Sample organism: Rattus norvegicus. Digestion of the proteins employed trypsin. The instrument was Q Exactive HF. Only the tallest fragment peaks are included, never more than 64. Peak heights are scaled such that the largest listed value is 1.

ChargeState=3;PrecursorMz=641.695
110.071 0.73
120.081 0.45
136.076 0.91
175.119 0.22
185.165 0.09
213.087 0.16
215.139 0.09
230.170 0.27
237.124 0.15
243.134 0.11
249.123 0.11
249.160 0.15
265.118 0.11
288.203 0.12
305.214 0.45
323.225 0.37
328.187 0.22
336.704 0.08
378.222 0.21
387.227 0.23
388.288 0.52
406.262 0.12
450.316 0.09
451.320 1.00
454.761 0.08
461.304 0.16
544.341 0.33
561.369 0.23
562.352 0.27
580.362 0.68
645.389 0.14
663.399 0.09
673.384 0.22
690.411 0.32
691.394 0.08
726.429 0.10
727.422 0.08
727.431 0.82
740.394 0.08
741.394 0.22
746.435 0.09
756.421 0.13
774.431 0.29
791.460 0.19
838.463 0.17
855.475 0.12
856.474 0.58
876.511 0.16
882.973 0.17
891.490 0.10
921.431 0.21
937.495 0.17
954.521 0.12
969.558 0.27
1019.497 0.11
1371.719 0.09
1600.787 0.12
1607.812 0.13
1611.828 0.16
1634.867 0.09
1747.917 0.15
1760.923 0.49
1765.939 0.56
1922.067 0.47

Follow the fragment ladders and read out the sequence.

In neutral form, the 3+ precursor at m/z 641.695 has a mass of 1922.063 Da.

y series from the C-terminal end, starting value H2O + H+ (19.018):
y1 451.320: +432.302 = K(+304.21)
y2 580.362: +129.042 = E
y3 727.431: +147.069 = F
y4 856.474: +129.043 = E
y5 969.558: +113.084 = L/I
Spacing between the final y ion and MH+: 953.51 = a gap of unknown composition

Start at 1.007 (a proton) and follow the b series from the N-terminus:
b2 561.369: +560.362 = a gap that fits K(+304.21) + Q (order open)
b3 690.411: +129.042 = E
b4 791.460: +101.049 = T
b5 954.521: +163.061 = Y

Sequence with mass gaps: {560.362}ETYLEFEK(+304.21). I and L are not distinguished.

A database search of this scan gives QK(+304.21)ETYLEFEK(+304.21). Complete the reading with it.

560.362: QK(+304.21), 560.361 by calculation
Peptide mass: 1922.065 Da (calculated).

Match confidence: 0.99
Fragment assignments: 451.320 = y1, 136.076 = immonium Y, 727.431 = y3, 580.362 = y2, 856.474 = y4, 120.081 = immonium F, 305.214 = whole tag, 544.341 = b2-NH3, 690.411 = b3, 774.431 = b4-NH3, 562.352 = y2-H2O, 969.558 = y5, 561.369 = b2, 387.227 = b4-H2O 2+, 673.384 = b3-NH3, 791.460 = b4, 937.495 = b5-NH3, 838.463 = y4-H2O, 237.124 = TY-CO internal, 645.389 = K(+304.21)ET-H2O internal, 954.521 = b5, 265.118 = TY internal, 243.134 = LE internal, 215.139 = LE-CO internal, 663.399 = K(+304.21)ET internal, 336.704 = b3-H2O 2+